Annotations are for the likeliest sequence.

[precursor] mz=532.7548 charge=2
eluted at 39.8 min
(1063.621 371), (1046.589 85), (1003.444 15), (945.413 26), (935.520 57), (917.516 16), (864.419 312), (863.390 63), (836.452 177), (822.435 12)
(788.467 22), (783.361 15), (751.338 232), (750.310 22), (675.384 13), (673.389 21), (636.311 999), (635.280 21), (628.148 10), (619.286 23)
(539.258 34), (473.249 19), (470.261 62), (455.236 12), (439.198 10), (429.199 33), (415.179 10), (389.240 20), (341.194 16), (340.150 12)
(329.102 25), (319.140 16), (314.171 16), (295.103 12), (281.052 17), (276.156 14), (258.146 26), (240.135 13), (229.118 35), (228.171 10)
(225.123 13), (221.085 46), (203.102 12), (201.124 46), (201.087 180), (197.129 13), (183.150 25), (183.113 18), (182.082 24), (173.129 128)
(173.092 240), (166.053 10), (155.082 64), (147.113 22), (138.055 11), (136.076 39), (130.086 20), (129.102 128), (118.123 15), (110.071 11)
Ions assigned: 182.082 [y1], 539.258 [y4], 636.311 [y5], 751.338 [y6], 864.419 [y7], 201.087 [b2], 314.171 [b3], 429.199 [b4], 619.286 [y5-NH3], 173.092 [a2], 201.124 [LD-CO internal], 229.118 [LD internal], 341.194 [PSR internal], 455.236 [PSRN internal], 136.076 [Y immonium]
Hits: {"AELDPSRNY": 0.99}
Molecular formula: C45H69N13O17
Calculated monoisotopic mass: 1063.4934 Da
Error: +1.5 ppm
Intensity explained: 56%
Bonds covered: 5 of 8
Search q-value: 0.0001
From protein: 2-acylglycerol O-acyltransferase 2 (MOGAT2, Q3SYC2)
Position in protein: 95-103
Taxon: Homo sapiens
Neutral mass: 1063.495 Da
Residues the ladder does not order: A1-E2, S6-N8
Likely interfering peptide: KVYNGILEK, 2+, precursor 532.31. Ions: 147.113 [y1], 228.171 [b2], 276.156 [y2], 389.240 [y3], 673.389 [y6], 675.384 [b6], 788.467 [b7], 836.452 [y7], 917.516 [b8], 935.520 [y8]

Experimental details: Source organism: Homo sapiens. The spectra come from peptides that were not subjected to protease digestion. MS used: Orbitrap Ascend.